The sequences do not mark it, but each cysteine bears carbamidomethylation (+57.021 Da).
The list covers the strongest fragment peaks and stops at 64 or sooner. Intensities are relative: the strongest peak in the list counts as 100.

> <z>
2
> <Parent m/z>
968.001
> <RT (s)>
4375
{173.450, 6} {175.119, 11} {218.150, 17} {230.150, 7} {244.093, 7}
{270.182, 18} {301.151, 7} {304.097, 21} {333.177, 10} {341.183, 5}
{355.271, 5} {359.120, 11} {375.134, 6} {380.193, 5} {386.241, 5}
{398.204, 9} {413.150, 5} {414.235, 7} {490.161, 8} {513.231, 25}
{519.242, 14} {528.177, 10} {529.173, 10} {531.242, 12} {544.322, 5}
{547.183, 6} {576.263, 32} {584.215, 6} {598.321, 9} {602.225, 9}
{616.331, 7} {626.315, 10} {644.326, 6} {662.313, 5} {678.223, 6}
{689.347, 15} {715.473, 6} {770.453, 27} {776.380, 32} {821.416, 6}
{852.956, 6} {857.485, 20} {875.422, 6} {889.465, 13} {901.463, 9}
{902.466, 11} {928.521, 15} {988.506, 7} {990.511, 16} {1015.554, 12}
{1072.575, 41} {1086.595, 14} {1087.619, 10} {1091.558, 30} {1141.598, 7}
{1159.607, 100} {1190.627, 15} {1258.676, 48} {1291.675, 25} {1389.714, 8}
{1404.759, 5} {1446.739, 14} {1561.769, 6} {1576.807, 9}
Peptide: ETKGDITVTTLSLGGEDAK, probability 0.99
Calculated mass: 1933.9844 Da; Explained intensity: 40%; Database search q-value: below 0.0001; Protein: Electron transfer flavoprotein subunit beta (etfB, D5REL2); Species: Fusobacterium nucleatum; Precursor neutral mass: 1933.987 Da
Fragment matches: 776.380 = y8, 576.263 = y6, 1091.558 = y11, 1291.675 = y13, 513.231 = b5-H2O, 218.150 = y2, 990.511 = y10, 689.347 = y7, 1190.627 = y12, 519.242 = y5, 889.465 = y9, 531.242 = b5, 359.120 = internal GGED, 333.177 = y3, 626.315 = b6-H2O, 398.204 = b4-H2O, 1576.807 = y16, 244.093 = internal GGE, 301.151 = internal KGD, 616.331 = a6, 414.235 = internal KGDI, 230.150 = internal TK, 644.326 = b6, 852.956 = y17^2, 341.183 = b3-H2O, 1404.759 = y14

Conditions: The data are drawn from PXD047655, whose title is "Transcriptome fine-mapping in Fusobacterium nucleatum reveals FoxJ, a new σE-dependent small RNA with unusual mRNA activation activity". Material from Fusobacterium nucleatum subsp. nucleatum ATCC 23726 was analysed. The study maps transcript 5' and 3' ends in Fusobacterium nucleatum and characterises FoxJ, a sigma E-dependent small RNA. Proteomics compared cells overexpressing FoxJ from a plasmid with empty-plasmid controls, by analysis of an excised SDS gel band and by label-free total proteome analysis. Recorded for this sample: strain: ATCC 23726; material: cells; genome: NZ_CP028109.1. Proteolysis was carried out with trypsin. Fragmentation by HCD; spectra measured on Orbitrap Fusion.